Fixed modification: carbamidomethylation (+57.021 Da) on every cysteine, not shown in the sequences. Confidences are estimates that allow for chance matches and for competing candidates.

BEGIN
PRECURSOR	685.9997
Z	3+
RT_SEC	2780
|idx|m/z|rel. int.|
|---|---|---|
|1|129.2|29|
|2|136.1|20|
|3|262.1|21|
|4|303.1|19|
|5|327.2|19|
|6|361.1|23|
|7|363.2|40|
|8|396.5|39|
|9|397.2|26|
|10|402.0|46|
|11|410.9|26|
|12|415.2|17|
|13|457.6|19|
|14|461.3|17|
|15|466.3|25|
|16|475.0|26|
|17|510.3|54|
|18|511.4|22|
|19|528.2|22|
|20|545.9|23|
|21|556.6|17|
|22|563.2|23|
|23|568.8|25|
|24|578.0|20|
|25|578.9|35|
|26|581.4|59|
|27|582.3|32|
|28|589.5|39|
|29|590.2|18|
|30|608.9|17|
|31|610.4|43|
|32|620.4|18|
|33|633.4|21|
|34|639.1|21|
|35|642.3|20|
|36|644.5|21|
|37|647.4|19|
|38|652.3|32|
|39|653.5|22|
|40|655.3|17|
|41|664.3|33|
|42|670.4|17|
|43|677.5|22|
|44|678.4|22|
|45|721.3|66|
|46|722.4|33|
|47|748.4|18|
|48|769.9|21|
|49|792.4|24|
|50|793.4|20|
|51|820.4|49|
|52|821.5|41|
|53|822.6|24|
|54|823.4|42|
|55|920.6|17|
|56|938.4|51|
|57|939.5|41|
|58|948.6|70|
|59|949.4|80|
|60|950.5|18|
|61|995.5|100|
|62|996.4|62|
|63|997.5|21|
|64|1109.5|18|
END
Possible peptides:
- YRNETGVQIGN[Deamidated]GNAAFSTR (0.90)
Elemental formula: C86H134N28O31
Calculated mass: 2054.9770 Da
Backbone bonds with an ion: 12 of 18
Neutral mass: 2054.977 Da
Residues whose order the peaks leave open: Y1-E4, G12-N13, S17-R19
Fragment assignments:
136.1: Imm-Y
303.1: b2-NH3
361.1: b6^2
363.2: y3
410.9: b7^2
475.0: b8^2
510.3: y4
511.4: y4+i
545.9: y11-H2O^2
563.2: b4
581.4: y5
647.4: b5-NH3
652.3: y6
664.3: b5
721.3: b6
722.4: b6+i
748.4: y7-H2O
792.4: a7
820.4: b7
823.4: y8
938.4: y9
948.6: b8
995.5: y10
996.4: y10+i

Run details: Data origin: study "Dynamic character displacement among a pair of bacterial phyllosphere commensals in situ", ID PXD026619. Species in the dataset: Rhizobium sp. Leaf68 and Sphingomonas sp. Leaf257. Protease: trypsin. Instrument: Orbitrap Fusion; fragmentation: HCD. The fragment scans are low resolution (about ±0.5 m/z).